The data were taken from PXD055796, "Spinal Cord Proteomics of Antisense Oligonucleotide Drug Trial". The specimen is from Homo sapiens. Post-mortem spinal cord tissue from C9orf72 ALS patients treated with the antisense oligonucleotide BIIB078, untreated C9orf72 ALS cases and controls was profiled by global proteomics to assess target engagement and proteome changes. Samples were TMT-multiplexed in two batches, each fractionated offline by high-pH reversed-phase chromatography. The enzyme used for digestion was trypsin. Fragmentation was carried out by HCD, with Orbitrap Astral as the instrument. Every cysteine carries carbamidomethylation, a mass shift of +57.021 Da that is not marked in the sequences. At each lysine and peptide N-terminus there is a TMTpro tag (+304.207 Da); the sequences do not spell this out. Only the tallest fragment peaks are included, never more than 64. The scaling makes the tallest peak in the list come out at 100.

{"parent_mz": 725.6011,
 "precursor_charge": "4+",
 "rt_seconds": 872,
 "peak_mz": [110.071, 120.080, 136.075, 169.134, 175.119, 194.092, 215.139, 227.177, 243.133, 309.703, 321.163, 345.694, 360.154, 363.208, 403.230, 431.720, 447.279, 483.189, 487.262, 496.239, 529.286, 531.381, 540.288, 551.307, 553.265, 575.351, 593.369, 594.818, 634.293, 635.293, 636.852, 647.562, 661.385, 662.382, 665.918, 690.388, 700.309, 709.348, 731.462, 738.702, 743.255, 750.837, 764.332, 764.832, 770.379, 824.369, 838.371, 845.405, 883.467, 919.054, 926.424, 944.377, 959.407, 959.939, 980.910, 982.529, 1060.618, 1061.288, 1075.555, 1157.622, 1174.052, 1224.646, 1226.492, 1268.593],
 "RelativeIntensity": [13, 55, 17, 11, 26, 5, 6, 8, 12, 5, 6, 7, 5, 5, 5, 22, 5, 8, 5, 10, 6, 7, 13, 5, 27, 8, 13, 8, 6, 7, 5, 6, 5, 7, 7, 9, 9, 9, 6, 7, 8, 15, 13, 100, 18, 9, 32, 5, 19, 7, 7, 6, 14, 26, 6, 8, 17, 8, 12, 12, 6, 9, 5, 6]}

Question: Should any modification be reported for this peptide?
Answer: Yes. On the peptide: deamidation on N3.

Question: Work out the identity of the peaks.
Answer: 764.832 [b10 2+], 120.080 [imm F], 838.371 [b11 2+], 553.265 [b7 2+], 175.119 [y1], 431.720 [b5 2+], 883.467 [y7], 770.379 [y6], 136.075 [imm Y], 110.071 [imm H], 540.288 [y4], 243.133 [internal-LE], 496.239 [b6 2+], 690.388 [b3], 1224.646 [y10], 700.309 [b9 2+], 982.529 [y8], 575.351 [b2], 345.694 [b3 2+], 662.382 [a3], 1268.593 [b8], 215.139 [internal-LT], 845.405 [b5-NH3], 403.230 [y3]

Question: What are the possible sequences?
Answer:
  NRN[Deamidated]GDENYMEFLEVLTEHLDR - 0.95

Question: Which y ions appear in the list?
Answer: y1, y3, y4, y6, y7, y8 and y10.

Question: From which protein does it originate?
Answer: Solute carrier family 12 member 5 (SLC12A5, Q9H2X9), residues 1103 to 1123.

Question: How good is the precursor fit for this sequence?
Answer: The calculated m/z equals 725.6017; accordingly, the error equals -0.9 ppm.